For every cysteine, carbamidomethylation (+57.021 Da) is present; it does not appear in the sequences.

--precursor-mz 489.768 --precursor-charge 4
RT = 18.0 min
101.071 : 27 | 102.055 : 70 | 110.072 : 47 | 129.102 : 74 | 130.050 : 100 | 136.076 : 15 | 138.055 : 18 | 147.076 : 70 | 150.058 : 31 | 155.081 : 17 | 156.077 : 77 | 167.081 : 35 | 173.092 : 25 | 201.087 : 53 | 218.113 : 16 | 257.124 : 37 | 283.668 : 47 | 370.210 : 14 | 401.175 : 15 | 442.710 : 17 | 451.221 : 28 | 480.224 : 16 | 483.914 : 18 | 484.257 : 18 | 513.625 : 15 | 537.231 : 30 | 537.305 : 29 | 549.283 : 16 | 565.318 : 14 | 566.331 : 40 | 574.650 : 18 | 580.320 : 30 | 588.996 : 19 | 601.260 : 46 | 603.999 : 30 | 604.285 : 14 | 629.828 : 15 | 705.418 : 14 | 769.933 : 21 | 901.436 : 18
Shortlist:
* GRLEKIEKQQKAEAEAQ	good, 90%
Share of listed intensity explained: 38%
Bonds covered: 5 of 16
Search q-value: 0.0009
Protein match: RNA-binding Raly-like protein (RALYL, Q86SE5)
Position in protein: 215-231
Peptide ends: one end was not made by the enzyme
Order not fixed by the main ion series: G1-A12
Marked peaks: 147.076 (y1); 218.113 (y2); 705.418 (b12(2+)); 769.933 (b13(2+)); 513.625 (b13(3+)); 537.305 (b14(3+)); 580.320 (b15(3+)); 603.999 (b16(3+)); 130.050 (y1-NH3); 201.087 (y2-NH3); 101.071 (imm. Q); 102.055 (imm. E)

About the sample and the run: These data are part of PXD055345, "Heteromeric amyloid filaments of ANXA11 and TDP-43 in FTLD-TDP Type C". Sample source (organism): Homo sapiens. Sarkosyl-insoluble filaments were extracted from cortex of individuals with FTLD-TDP Type C and analysed by chymotryptic peptide mass spectrometry. The aim was to identify the proteins that make up the filaments, including ANXA11 together with TDP-43. Runs are STAGE-tip peptide fractions from two individuals. Conditions of this sample: material: prefrontal cortex, sarkosyl-insoluble filament extract; clinical group: FTLD-TDP type C; extract: sarkosyl-insoluble, chymotrypsin digest; fraction: 1. Protease for the digest: chymotrypsin. MS/MS on Q Exactive Plus, fragmentation by HCD.